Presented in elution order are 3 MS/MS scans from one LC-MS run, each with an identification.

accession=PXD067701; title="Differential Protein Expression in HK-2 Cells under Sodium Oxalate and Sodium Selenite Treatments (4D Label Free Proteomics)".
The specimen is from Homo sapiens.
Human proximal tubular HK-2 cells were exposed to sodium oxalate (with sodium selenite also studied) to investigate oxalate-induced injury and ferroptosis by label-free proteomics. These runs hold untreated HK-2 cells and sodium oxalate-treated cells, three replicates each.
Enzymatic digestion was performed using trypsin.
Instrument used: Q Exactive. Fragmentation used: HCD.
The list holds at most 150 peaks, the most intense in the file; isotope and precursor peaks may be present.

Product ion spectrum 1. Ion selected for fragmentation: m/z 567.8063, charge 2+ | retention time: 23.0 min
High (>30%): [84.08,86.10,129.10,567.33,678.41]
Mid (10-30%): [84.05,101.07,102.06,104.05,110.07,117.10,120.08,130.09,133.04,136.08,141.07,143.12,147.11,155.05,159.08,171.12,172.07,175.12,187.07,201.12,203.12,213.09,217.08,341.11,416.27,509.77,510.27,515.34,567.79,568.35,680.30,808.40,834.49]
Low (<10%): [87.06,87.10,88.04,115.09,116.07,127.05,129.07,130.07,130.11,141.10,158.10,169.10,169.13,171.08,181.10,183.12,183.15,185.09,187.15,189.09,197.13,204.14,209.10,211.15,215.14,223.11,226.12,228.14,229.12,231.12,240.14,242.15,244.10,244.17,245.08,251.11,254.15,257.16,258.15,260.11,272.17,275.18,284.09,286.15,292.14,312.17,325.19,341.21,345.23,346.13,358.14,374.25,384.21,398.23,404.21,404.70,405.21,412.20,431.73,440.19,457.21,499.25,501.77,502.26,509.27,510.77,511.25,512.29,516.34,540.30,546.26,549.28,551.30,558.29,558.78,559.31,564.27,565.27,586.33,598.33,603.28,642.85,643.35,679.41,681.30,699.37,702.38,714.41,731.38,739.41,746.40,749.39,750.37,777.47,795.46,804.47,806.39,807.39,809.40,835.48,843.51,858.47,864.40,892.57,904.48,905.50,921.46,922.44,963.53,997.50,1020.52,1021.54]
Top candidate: GNEGVYVAAVR
Chance of being right: 0.90
Assigned peaks: 84.05 -> imm. E-H2O; 87.06 -> imm. N; 102.06 -> imm. E; 136.08 -> imm. Y; 155.05 -> b2-NH3; 172.07 -> b2; 175.12 -> y1; 257.16 -> y2-NH3; 284.09 -> b3-NH3; 341.11 -> b4-NH3; 345.23 -> y3; 358.14 -> b4; 416.27 -> y4; 440.19 -> b5-NH3; 457.21 -> b5; 515.34 -> y5; 678.41 -> y6; 679.41 -> y6 13C; 777.47 -> y7; 834.49 -> y8; 963.53 -> y9

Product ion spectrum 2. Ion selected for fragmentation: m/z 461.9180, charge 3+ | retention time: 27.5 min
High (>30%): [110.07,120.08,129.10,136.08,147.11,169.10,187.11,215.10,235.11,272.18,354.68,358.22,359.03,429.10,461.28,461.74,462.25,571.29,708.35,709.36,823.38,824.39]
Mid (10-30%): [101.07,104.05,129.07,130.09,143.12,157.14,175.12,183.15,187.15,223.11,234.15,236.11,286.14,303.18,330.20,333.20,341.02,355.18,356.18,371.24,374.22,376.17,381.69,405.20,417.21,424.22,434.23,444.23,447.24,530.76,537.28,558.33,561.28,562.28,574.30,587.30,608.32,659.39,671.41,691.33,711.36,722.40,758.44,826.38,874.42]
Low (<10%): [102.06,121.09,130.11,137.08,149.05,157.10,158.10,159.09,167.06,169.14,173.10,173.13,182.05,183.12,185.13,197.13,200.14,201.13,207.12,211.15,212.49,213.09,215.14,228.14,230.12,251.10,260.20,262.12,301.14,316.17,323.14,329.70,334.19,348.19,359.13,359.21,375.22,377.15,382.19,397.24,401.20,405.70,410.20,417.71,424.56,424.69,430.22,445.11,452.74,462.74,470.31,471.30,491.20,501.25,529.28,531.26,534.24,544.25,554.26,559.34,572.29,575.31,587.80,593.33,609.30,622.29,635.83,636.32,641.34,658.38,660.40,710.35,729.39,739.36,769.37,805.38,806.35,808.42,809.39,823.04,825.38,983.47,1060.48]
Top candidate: IPLWYHSQSPR
Chance of being right: 0.95
Assigned peaks: 101.07 -> imm. Q; 110.07 -> imm. H; 136.08 -> imm. Y; 137.08 -> imm. Y 13C; 158.10 -> y1-NH3; 159.09 -> imm. W; 175.12 -> y1; 183.15 -> a2; 211.15 -> b2; 272.18 -> y2; 359.21 -> y3; 424.22 -> y10 3+; 530.76 -> y8 2+; 531.26 -> y8 2+ 13C; 574.30 -> y5; 575.31 -> y5 13C; 587.30 -> y9 2+; 587.80 -> y9 2+ 13C; 635.83 -> y10 2+; 711.36 -> y6; 874.42 -> y7

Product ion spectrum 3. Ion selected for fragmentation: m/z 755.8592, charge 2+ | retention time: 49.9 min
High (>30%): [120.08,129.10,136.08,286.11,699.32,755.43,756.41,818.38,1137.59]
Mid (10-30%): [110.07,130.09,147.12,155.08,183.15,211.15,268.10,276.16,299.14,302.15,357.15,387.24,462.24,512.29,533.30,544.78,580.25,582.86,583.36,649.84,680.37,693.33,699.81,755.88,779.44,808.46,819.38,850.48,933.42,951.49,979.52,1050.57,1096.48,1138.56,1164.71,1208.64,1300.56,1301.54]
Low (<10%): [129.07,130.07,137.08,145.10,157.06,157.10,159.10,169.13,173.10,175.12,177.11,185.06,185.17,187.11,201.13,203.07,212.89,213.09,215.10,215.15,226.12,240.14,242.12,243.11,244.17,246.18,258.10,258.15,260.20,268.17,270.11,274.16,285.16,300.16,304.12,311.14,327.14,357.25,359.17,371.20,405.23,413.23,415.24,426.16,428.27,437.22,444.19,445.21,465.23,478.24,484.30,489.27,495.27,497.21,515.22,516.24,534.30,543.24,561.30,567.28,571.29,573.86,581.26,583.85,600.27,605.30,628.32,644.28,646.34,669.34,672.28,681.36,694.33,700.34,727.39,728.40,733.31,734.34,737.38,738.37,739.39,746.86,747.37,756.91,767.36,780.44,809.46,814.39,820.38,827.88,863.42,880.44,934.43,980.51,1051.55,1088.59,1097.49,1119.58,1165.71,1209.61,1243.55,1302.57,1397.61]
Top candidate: LPGFYDPC(cam)VGEEK
Chance of being right: 0.99
Assigned peaks: 120.08 -> imm. F; 129.10 -> y1-H2O; 130.09 -> y1-NH3; 136.08 -> imm. Y; 137.08 -> imm. Y 13C; 147.12 -> y1; 183.15 -> a2; 211.15 -> b2; 258.15 -> y2-H2O; 268.17 -> b3; 276.16 -> y2; 302.15 -> PGF internal; 387.24 -> a4; 415.24 -> b4; 543.24 -> PC(cam)VGE internal; 561.30 -> y5; 580.25 -> PGFYD internal; 672.28 -> PC(cam)VGEE internal; 693.33 -> b6; 694.33 -> b6 13C; 699.32 -> y12 2+; 746.86 -> precursor-H2O 2+; 747.37 -> precursor-H2O 2+ 13C; 818.38 -> y7; 819.38 -> y7 13C; 820.38 -> y7 13C2; 933.42 -> y8; 934.43 -> y8 13C; 1096.48 -> y9; 1097.49 -> y9 13C; 1243.55 -> y10; 1300.56 -> y11; 1397.61 -> y12